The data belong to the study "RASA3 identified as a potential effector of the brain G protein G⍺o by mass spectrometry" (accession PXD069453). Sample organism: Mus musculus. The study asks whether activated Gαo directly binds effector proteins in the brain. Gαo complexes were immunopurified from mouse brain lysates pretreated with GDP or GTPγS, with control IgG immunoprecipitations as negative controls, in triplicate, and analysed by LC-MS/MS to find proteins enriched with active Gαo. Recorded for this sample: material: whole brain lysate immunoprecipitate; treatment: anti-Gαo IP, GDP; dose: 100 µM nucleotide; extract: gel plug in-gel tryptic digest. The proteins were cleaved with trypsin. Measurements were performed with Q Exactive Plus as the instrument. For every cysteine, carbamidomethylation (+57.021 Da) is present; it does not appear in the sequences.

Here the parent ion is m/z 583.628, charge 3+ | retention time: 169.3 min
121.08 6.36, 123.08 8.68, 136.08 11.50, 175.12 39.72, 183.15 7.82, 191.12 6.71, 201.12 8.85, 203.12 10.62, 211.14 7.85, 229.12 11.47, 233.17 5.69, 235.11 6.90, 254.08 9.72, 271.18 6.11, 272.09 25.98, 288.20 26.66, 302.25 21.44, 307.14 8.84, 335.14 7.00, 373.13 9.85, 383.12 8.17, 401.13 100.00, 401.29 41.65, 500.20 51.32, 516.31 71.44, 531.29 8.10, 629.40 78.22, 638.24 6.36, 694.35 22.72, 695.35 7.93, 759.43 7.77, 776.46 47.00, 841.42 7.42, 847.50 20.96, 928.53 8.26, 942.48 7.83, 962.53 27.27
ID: [Acetyl]-NDEVSSLDAFLDLIR
Reliability: 90%
Competing matches: none close
Modifications: acetylation on the N-terminus
Elemental formula: C76H121N19O28
Calculated monoisotopic mass: 1747.8628 Da
Cleavages seen: 11 of 14
Source protein: Excitatory amino acid transporter 2 (Slc1a2, P43006)
Observed mass: 1747.862 Da
Order taken from the database: N1-D2, S5-L7
Ions assigned:
* 175.12 = y1
* 288.20 = y2
* 401.29 = y3
* 516.31 = y4
* 629.40 = y5
* 776.46 = y6
* 847.50 = y7
* 962.53 = y8
* 272.09 = b2
* 401.13 = b3
* 500.20 = b4
* 271.18 = y2-NH3
* 254.08 = b2-H2O
* 383.12 = b3-H2O
* 373.13 = a3
* 201.12 = internal SL
* 229.12 = internal EV